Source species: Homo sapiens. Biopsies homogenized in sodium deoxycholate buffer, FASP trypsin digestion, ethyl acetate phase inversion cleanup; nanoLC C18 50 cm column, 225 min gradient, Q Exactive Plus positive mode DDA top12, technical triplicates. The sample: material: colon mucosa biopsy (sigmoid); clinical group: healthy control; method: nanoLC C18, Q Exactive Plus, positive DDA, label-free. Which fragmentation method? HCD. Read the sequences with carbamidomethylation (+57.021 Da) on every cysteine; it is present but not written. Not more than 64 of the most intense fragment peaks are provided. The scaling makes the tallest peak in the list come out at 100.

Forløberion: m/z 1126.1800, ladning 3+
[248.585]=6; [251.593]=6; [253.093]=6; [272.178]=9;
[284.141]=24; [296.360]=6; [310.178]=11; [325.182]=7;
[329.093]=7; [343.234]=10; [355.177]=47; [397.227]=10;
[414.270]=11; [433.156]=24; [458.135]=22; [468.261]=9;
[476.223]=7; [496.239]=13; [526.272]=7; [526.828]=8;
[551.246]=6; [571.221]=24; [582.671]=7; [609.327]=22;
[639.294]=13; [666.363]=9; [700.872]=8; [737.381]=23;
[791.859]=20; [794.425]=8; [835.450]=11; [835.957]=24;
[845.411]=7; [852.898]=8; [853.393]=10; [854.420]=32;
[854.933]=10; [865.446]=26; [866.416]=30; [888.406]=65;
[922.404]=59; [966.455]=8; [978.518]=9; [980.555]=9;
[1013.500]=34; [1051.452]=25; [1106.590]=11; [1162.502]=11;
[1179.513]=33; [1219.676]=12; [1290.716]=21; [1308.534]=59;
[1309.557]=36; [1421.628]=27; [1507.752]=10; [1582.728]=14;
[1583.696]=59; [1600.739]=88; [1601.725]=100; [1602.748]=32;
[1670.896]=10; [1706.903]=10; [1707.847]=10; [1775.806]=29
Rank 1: [Carbamyl]-RFDSDAASPRMAPRAPWIEQEGPEYWDR
ID confidence: highly likely, 90%
Formula: C148H214N44O46S
Precursor error: -8.8 ppm
Measured neutral mass: 3375.518 Da
Annotated peaks:
[248.585]=6 [none]; [251.593]=6 [none]; [253.093]=6 [none]; [272.178]=9 [none];
[284.141]=24 [none]; [296.360]=6 [none]; [310.178]=11 [none]; [325.182]=7 [none];
[329.093]=7 [none]; [343.234]=10 [none]; [355.177]=47 [APW internal]; [397.227]=10 [PWI internal];
[414.270]=11 [none]; [433.156]=24 [none]; [458.135]=22 [none]; [468.261]=9 [APWI internal];
[476.223]=7 [y3]; [496.239]=13 [none]; [526.272]=7 [none]; [526.828]=8 [none];
[551.246]=6 [none]; [571.221]=24 [none]; [582.671]=7 [none]; [609.327]=22 [none];
[639.294]=13 [y4]; [666.363]=9 [none]; [700.872]=8 [none]; [737.381]=23 [none];
[791.859]=20 [none]; [794.425]=8 [none]; [835.450]=11 [none]; [835.957]=24 [none];
[845.411]=7 [none]; [852.898]=8 [y13^2]; [853.393]=10 [y13^2 isotope]; [854.420]=32 [none];
[854.933]=10 [none]; [865.446]=26 [none]; [866.416]=30 [none]; [888.406]=65 [y14^2];
[922.404]=59 [y7]; [966.455]=8 [y15^2]; [978.518]=9 [none]; [980.555]=9 [none];
[1013.500]=34 [none]; [1051.452]=25 [y8]; [1106.590]=11 [none]; [1162.502]=11 [y9-NH3];
[1179.513]=33 [y9]; [1219.676]=12 [none]; [1290.716]=21 [none]; [1308.534]=59 [y10];
[1309.557]=36 [none]; [1421.628]=27 [y11]; [1507.752]=10 [none]; [1582.728]=14 [none];
[1583.696]=59 [none]; [1600.739]=88 [none]; [1601.725]=100 [b27^2]; [1602.748]=32 [none];
[1670.896]=10 [none]; [1706.903]=10 [none]; [1707.847]=10 [none]; [1775.806]=29 [y14]